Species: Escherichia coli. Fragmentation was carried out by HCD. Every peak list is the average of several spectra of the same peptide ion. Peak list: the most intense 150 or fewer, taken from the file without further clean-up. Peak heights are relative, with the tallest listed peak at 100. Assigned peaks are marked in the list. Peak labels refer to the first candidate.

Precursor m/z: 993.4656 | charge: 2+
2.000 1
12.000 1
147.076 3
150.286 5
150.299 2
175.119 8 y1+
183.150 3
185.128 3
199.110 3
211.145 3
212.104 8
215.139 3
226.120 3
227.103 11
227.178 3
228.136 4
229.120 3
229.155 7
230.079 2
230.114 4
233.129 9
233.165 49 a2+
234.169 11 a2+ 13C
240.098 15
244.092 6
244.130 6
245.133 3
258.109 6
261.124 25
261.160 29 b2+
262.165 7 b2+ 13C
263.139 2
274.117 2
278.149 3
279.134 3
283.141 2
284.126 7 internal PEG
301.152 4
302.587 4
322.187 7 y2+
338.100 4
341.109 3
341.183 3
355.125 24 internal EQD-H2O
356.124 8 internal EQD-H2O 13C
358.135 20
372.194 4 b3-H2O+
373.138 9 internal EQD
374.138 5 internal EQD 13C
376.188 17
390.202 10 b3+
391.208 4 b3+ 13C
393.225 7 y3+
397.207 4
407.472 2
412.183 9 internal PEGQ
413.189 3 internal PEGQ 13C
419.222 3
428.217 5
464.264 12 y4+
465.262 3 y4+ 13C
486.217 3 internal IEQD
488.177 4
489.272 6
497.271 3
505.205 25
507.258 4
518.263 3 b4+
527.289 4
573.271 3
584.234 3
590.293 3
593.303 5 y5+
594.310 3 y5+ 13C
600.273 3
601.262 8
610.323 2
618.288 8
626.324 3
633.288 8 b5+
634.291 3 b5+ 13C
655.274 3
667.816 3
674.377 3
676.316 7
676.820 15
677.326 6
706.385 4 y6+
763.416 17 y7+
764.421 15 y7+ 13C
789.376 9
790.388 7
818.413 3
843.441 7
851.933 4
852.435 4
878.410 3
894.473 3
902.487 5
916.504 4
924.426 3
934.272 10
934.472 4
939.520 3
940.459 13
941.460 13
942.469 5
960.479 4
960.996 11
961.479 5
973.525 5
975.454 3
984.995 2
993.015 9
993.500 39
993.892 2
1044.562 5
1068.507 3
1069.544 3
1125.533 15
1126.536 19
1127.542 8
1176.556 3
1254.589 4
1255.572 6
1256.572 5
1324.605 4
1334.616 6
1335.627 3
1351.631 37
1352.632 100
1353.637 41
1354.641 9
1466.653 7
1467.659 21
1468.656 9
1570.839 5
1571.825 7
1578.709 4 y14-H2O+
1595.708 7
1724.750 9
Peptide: FIEQDPEGQY[Oxidation]GLEAAFR - very strong
Organism: Escherichia coli